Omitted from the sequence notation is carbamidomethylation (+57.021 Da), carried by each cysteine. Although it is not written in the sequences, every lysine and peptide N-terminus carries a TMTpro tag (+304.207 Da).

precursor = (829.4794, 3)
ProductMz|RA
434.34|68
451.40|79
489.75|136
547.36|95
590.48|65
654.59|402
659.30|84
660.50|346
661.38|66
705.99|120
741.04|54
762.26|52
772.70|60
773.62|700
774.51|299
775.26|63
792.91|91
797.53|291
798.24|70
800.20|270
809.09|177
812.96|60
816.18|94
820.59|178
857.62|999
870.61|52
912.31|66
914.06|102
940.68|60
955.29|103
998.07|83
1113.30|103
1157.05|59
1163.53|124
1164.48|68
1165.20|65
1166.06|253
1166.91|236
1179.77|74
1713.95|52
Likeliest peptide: ELLLPPPDTKPGQTESR
Confidence: very strong, 99%
Intensity explained: 44%; Precursor neutral mass: 2485.416 Da; Order not fixed by the main ion series: P6-D8, T9-Q13, T14-E15
Ions assigned:
  773.62 b4
  654.59 y9 2+
  660.50 b3
  800.20 y12-H2O 2+
  809.09 y12 2+
  1113.30 b15 2+
  914.06 y14 2+
  547.36 b2
  659.30 y6-H2O
  998.07 b13 2+
  1179.77 b8
  434.34 b1
  661.38 b3 13C
  590.48 b8 2+
  1157.05 b16 2+
  1713.95 y13
  870.61 b5

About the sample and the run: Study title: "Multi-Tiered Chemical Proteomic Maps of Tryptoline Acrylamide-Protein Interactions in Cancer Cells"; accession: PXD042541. Species of origin: Homo sapiens. The study maps protein targets of stereochemically defined, alkyne-tagged tryptoline acrylamide electrophiles (stereoprobes) in human cancer cells. It combines protein-directed and cysteine-directed activity-based protein profiling of compound-treated cells. Each run appears to combine several compound treatments in one multiplexed sample. Sample details: strain: Ramos; material: cells. Proteins were subjected to digestion with trypsin. Note that fragmentation was by CID. The fragment scans are low resolution (about ±0.5 m/z).